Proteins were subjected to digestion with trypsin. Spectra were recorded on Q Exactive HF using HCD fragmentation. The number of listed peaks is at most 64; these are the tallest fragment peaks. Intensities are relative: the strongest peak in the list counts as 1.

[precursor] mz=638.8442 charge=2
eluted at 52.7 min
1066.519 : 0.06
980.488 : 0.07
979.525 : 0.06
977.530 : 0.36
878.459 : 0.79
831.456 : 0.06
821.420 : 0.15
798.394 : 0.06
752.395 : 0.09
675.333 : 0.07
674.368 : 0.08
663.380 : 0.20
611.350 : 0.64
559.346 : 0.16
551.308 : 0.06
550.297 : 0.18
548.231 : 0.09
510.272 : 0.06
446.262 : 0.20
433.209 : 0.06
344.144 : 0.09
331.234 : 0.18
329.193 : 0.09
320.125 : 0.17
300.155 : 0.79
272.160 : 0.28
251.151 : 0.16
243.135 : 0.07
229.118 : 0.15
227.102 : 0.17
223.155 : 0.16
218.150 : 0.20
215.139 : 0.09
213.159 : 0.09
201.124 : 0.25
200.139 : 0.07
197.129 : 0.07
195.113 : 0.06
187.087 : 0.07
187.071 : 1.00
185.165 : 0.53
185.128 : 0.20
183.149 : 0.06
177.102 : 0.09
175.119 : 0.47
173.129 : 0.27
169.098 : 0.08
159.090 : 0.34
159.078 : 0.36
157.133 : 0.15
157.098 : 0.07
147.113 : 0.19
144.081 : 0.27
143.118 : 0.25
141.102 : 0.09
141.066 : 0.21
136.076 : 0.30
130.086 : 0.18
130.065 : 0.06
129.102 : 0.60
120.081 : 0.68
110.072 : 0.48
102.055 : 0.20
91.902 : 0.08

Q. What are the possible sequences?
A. GELVGFDIDLAK
Reliability: 99%

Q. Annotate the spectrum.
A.
ion	m/z
b2	187.071
b3	300.155
y8	878.459
imm. F	120.081
y1-H2O	129.102
LV-CO internal	185.165
y9	977.530
a2	159.078
a3	272.160
y2-NH3	201.124
y2	218.150
LA internal	185.128
imm. E	102.055
y4	446.262
y1	147.113
y3	331.234
y1-NH3	130.086
GFD internal	320.125
y5	559.346
LA-CO internal	157.133
DI internal	229.118
LV internal	213.159
EL-CO internal	215.139
DID internal	344.144
y6	674.368
y2-H2O	200.139
EL internal	243.135
VG internal	157.098
GFDI internal	433.209

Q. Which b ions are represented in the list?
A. b2 and b3.

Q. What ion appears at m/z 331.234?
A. The ion y3 accounts for m/z 331.234: the last 3 residues (LAK), charge 1+.

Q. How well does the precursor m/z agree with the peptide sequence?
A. The theoretical value, m/z 638.8428, yields a relative error of +2.2 ppm.